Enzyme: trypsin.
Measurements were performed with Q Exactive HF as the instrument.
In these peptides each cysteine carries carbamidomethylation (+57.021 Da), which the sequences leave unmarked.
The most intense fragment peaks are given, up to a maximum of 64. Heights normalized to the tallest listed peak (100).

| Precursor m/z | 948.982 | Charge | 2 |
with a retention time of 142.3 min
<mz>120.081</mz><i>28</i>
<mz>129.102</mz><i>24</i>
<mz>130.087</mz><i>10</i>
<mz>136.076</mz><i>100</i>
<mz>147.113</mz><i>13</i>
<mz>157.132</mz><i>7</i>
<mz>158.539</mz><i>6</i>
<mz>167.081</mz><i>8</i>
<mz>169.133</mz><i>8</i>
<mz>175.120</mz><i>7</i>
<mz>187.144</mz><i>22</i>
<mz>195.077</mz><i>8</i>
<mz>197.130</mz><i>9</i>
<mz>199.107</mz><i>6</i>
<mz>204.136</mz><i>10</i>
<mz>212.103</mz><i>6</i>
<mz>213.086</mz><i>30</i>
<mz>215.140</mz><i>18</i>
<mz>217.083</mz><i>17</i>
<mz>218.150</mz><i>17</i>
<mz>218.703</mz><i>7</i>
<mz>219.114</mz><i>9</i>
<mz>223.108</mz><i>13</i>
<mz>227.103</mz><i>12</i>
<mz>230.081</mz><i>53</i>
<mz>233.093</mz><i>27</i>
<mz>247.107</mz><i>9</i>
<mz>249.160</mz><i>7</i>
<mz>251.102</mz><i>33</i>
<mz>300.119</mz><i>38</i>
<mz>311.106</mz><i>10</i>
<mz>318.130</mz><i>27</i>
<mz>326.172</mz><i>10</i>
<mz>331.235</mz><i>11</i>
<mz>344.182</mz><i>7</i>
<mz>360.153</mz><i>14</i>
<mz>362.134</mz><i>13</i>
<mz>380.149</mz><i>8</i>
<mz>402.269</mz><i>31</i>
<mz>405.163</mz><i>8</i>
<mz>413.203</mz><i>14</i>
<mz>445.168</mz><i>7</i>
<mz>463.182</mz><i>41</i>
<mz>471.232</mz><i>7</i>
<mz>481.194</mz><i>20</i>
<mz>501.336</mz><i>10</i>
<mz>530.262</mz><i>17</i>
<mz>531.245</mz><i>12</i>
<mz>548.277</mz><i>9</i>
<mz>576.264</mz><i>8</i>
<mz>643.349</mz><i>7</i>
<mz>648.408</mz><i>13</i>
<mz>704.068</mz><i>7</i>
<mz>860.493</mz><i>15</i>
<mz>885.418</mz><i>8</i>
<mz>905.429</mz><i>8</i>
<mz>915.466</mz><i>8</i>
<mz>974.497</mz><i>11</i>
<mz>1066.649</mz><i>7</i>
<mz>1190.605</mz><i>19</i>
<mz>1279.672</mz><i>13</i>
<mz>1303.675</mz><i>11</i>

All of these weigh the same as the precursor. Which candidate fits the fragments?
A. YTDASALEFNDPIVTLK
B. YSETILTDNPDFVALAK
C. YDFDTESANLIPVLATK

B, sequence YSETILTDNPDFVALAK. Matching the b and y ions to the spectrum gives 2 for A, 12 for B and 1 for C.

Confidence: near certain
Marked peaks: 120.081 -> F immonium, 129.102 -> y1-H2O+, 130.087 -> y1-NH3+, 136.076 -> Y immonium, 147.113 -> y1+, 187.144 -> int TI-CO, 197.130 -> int TI-H2O, 212.103 -> int NP, 213.086 -> int PD, 215.140 -> int TI, 217.083 -> int SE, 218.150 -> y2+, 223.108 -> a2+, 233.093 -> b2-H2O+, 251.102 -> b2+, 300.119 -> int SET-H2O, 318.130 -> int SET, 326.172 -> int ETI-H2O, 331.235 -> y3+, 344.182 -> int ETI, 360.153 -> int PDF, 362.134 -> b3-H2O+, 380.149 -> b3+, 402.269 -> y4+, 463.182 -> b4-H2O+, 481.194 -> b4+, 501.336 -> y5+, 530.262 -> int PDFVA, 576.264 -> b5-H2O+, 643.349 -> y12-H2O++, 648.408 -> y6+, 860.493 -> y8+, 905.429 -> b8-H2O+, 1190.605 -> y11+, 1303.675 -> y12+